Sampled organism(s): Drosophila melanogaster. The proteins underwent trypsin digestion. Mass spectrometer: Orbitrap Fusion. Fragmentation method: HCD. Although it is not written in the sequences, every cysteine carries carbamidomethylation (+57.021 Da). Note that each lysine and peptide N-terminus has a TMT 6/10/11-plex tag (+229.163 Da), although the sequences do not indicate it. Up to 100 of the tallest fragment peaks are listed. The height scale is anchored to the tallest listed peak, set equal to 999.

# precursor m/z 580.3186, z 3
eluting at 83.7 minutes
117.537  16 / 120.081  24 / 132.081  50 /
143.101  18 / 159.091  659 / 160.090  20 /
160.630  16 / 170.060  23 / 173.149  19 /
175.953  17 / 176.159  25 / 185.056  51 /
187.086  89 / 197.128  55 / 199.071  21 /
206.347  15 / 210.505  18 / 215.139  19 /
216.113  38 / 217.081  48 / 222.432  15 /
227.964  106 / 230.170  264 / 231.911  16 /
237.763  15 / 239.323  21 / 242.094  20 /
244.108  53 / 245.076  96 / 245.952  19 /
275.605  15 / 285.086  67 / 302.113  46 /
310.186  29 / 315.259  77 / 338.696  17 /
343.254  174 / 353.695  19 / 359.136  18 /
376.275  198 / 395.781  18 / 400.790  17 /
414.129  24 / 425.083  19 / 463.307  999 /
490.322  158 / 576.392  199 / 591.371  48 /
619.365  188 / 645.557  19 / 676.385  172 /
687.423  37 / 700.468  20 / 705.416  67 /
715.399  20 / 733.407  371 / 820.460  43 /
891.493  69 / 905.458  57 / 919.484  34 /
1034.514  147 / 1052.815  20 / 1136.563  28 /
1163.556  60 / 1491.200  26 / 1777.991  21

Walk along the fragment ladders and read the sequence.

For precursor m/z 580.3186 and charge 3+: neutral mass 1737.934 Da.

y series, C-terminal residue first, counted from water plus a proton (19.018):
y1 376.275: +357.257 = K(+229.16)
y2 463.307: +87.032 = S
y3 576.392: +113.085 = L/I
y5 820.460: +244.068 = a gap that may be D + E (this step gives no order)
Step from the final y ion to the whole peptide (MH+): 918.48 = a gap, not read here

The b-ion series, read from the N-terminus, with a start of 1.007 (one proton):
b1 343.254: +342.247 = L/I with the terminal +229.16
b2 490.322: +147.068 = F
b3 619.365: +129.043 = E
b4 676.385: +57.020 = G
b5 733.407: +57.022 = G
b6 919.484: +186.077 = W
b7 1034.514: +115.030 = D
b8 1163.556: +129.042 = E
Remaining mass between the last b ion and MH+ - H2O: 557.37 = a gap, not read here

The peptide matched here is LFEGGWDEISK; its mass is calculated as 1737.934 Da. The masses do not tell L from I, so that choice is not read from the ladders.

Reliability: 99%
What each peak is: 376.275 = y1, 463.307 = y2, 576.392 = y3, 820.460 = y5, 343.254 = b1, 490.322 = b2, 619.365 = b3, 676.385 = b4, 733.407 = b5, 919.484 = b6, 1034.514 = b7, 1163.556 = b8, 687.423 = y4-H2O, 715.399 = b5-H2O, 315.259 = a1, 591.371 = a3, 705.416 = a5, 891.493 = a6, 216.113 = internal-GW-CO, 217.081 = internal-DE-CO, 244.108 = internal-GW, 245.076 = internal-DE, 302.113 = internal-WD, 359.136 = internal-GWD, 120.081 = imm(F), 159.091 = imm(W), 230.170 = intact tag